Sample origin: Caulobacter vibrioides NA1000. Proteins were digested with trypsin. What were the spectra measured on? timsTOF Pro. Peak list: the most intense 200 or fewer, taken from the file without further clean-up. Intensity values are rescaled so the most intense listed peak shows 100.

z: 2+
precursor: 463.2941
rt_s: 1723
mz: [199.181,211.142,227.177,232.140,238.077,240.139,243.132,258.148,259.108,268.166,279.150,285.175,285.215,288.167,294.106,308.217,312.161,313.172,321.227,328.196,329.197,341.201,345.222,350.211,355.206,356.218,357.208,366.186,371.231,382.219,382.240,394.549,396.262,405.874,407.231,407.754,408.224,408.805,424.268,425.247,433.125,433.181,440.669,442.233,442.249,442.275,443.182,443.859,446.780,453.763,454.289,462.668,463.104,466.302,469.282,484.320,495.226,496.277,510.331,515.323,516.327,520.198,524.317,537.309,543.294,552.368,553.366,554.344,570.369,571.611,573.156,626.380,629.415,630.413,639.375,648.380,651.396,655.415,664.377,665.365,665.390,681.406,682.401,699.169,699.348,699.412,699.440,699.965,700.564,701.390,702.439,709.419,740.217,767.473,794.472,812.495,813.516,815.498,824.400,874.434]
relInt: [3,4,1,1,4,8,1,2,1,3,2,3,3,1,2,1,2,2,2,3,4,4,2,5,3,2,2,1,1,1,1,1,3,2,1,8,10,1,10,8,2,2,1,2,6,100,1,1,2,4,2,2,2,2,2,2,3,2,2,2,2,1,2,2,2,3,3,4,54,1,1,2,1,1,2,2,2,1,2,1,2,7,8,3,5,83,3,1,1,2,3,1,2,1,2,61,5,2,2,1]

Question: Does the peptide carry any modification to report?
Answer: The answer is no.

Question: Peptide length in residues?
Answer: 8 amino acid residues.

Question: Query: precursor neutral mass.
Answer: The m/z less the proton mass (1.00728), all multiplied by 2, is 924.574 Da.

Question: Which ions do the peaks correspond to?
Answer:
- 232.140: y2
- 345.222: y3
- 442.275: y4
- 570.369: y5
- 699.412: y6
- 350.211: y6 2+
- 812.495: y7
- 227.177: b2
- 356.218: b3
- 484.320: b4
- 328.196: y3-NH3
- 424.268: y4-H2O
- 425.247: y4-NH3
- 681.406: y6-H2O
- 682.401: y6-NH3
- 341.201: y6-H2O 2+
- 794.472: y7-H2O
- 466.302: b4-H2O
- 199.181: a2
- 454.289: p-H2O 2+
- 211.142: int. PL
- 243.132: int. LE
- 268.166: int. PLG
- 371.231: int. LEK
- 396.262: int. KPLG

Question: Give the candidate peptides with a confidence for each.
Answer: ILEKPLGR (prob. 0.99)

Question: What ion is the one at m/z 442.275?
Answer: That peak, m/z 442.275, is y4: the last 4 residues (PLGR), charge 1+.

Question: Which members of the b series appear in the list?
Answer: b2, b3 and b4.

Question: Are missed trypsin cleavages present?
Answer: Missed sites: 0.